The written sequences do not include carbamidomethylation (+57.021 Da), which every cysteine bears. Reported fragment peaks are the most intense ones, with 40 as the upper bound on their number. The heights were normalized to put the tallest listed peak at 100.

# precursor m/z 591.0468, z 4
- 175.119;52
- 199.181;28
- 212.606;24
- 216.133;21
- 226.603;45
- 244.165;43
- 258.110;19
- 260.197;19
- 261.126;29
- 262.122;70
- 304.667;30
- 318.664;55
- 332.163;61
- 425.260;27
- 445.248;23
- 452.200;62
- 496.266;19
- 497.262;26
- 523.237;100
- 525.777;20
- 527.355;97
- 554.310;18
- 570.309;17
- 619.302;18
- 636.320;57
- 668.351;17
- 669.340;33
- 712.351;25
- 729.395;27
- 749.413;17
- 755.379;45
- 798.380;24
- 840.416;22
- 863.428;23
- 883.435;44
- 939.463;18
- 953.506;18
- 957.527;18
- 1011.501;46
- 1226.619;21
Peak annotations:
y1 175.119
int. SK 216.133
b3²⁺ 226.603
int. EQ 258.110
b4²⁺ 262.122
b5²⁺ 318.664
y3 425.260
b3 452.200
b4 523.237
y4 554.310
b5-NH3 619.302
b5 636.320
y5 668.351
y11-NH3²⁺ 669.340
b6 749.413
y6 755.379
y13-NH3²⁺ 798.380
y14²⁺ 863.428
y7 883.435
y8 1011.501
y10 1226.619
Call: (+43.01)-RDHALLEEQSKQQSNEHLR (0.99)
Theoretical neutral mass: 2360.1581 Da | Mass error: -0.0 ppm | Cleavages seen: 12 of 18 | Protein match: Alpha-actinin-4 (ACTN4, O43707) | Species: Homo sapiens | Precursor neutral mass: 2360.158 Da

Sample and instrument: Source organism: Homo sapiens. Sample details: material: lung tissue; clinical group: adjacent non-tumor lung; method: label-free LC-MS/MS, Q Exactive, basic reversed-phase fractionation; fraction: bRPLC fraction 03. Enzyme: trypsin. Fragmentation type: HCD.